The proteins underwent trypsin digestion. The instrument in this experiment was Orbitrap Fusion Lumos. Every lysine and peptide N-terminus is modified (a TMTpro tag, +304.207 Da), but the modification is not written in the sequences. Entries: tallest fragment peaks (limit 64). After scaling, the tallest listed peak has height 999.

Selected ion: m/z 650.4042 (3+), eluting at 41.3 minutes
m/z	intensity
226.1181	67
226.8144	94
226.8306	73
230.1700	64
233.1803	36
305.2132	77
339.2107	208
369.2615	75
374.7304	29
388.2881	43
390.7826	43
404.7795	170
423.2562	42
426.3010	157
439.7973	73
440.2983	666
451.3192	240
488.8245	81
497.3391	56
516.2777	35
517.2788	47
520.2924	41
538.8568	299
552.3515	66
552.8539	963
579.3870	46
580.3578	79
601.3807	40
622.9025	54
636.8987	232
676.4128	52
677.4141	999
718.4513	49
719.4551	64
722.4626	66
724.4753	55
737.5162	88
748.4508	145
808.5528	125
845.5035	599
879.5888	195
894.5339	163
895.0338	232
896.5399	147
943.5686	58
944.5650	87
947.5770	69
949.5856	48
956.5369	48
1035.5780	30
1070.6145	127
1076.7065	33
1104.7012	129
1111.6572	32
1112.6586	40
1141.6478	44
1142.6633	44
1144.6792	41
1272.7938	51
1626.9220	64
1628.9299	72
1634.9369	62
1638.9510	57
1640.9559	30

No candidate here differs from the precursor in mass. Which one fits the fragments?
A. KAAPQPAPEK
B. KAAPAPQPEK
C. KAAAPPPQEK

The answer is A. Looking at matched b and y ions, we get 22 for A, 15 for B and 10 for C.

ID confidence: 0.99
Matched peaks: y1 (451.3192); y2 (580.3578); y3 (677.4141); y3(2+) (339.2107); y4 (748.4508); y4(2+) (374.7304); y5 (845.5035); y5(2+) (423.2562); y7 (1070.6145); y8 (1141.6478); b1 (737.5162); b1(2+) (369.2615); b2 (808.5528); b2(2+) (404.7795); b3 (879.5888); b3(2+) (440.2983); b4(2+) (488.8245); b5 (1104.7012); b5(2+) (552.8539); b6(2+) (601.3807); b7 (1272.7938); b7(2+) (636.8987); y6-NH3 (956.5369); b8-H2O(2+) (676.4128); a5 (1076.7065); int. PQ (226.1181); cleaved tag (305.2132)